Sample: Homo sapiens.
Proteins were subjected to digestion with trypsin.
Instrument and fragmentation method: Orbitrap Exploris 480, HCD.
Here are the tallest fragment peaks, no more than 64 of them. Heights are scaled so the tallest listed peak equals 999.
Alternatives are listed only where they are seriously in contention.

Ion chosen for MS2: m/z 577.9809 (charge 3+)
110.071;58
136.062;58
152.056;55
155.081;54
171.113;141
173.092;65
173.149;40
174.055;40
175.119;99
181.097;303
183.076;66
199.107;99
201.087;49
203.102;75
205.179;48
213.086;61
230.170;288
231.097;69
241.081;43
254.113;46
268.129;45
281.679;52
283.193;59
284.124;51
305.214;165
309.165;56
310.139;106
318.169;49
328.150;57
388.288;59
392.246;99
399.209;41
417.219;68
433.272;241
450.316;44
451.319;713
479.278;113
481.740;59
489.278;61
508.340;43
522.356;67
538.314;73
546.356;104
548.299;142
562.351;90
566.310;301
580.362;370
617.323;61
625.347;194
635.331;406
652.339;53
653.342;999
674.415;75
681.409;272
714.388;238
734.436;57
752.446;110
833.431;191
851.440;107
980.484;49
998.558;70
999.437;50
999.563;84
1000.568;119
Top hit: [TMTpro]-SSSSPTEATEK[TMTpro] (prob. 0.99)
Modified residues: a TMTpro tag on the N-terminus and a TMTpro tag on K11
Precursor mass error: +1.5 ppm
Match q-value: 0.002
Measured neutral mass: 1730.921 Da
Explained peaks: 155.08 -> int AT-H2O, 171.11 -> int PT-CO, 173.09 -> int AT, 181.10 -> int PT-H2O, 183.08 -> int EA-H2O, 199.11 -> int PT, 201.09 -> int EA, 203.10 -> int TE-CO, 213.09 -> int TE-H2O, 231.10 -> int TE, 281.68 -> y2-H2O^2+, 305.21 -> whole tag, 310.14 -> int PTE-H2O, 328.15 -> int PTE, 392.25 -> b1, 451.32 -> y1, 479.28 -> b2, 538.31 -> a3, 548.30 -> b3-H2O, 562.35 -> y2-H2O, 566.31 -> b3, 580.36 -> y2, 625.35 -> a4, 635.33 -> b4-H2O, 653.34 -> b4, 681.41 -> y3, 734.44 -> y4-H2O, 752.45 -> y4, 833.43 -> b6-H2O, 851.44 -> b6, 980.48 -> b7